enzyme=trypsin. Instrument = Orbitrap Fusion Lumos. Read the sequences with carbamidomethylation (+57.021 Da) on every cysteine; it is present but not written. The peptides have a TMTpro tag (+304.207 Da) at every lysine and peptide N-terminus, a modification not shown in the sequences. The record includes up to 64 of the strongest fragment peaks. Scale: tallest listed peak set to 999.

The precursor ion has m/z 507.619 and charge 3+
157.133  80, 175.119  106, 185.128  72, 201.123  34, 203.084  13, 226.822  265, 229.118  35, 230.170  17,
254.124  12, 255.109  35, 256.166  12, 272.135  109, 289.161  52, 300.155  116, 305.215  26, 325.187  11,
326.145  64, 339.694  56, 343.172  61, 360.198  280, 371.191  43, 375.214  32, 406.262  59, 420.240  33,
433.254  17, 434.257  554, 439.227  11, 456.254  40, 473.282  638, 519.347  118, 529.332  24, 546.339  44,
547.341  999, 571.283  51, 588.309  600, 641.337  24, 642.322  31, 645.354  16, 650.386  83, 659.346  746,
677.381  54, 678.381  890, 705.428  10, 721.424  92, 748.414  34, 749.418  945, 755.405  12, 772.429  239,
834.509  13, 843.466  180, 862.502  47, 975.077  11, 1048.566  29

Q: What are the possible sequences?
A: EIMALADLANR
Assignment confidence: 0.99

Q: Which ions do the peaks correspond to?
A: b2 = 547.341, b4 = 749.418, b3 = 678.381, y6 = 659.346, y4 = 473.282, y5 = 588.309, b1 = 434.257, y3 = 360.198, y7 = 772.429, y8 = 843.466, a2 = 519.347, int(LAD) = 300.155, y2-NH3 = 272.135, y1 = 175.119, a4 = 721.424, a3 = 650.386, int(AL-CO) = 157.133, int(AL) = 185.128, y3-NH3 = 343.172, a1 = 406.262, y2 = 289.161, y5-NH3 = 571.283, b5 = 862.502, int(ALAD) = 371.191, y4-NH3 = 456.254, int(DL) = 229.118, int(DL-CO) = 201.123, y6-NH3 = 642.322, b7 = 1048.566, tag ion = 305.215, b2-H2O = 529.332, y6-H2O = 641.337, int(MA) = 203.084, a5 = 834.509, y7-NH3 = 755.405, int(ALA) = 256.166

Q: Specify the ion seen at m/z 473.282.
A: The peak at m/z 473.282 is assigned to y4, which represents the last 4 residues (LANR), charge 1+.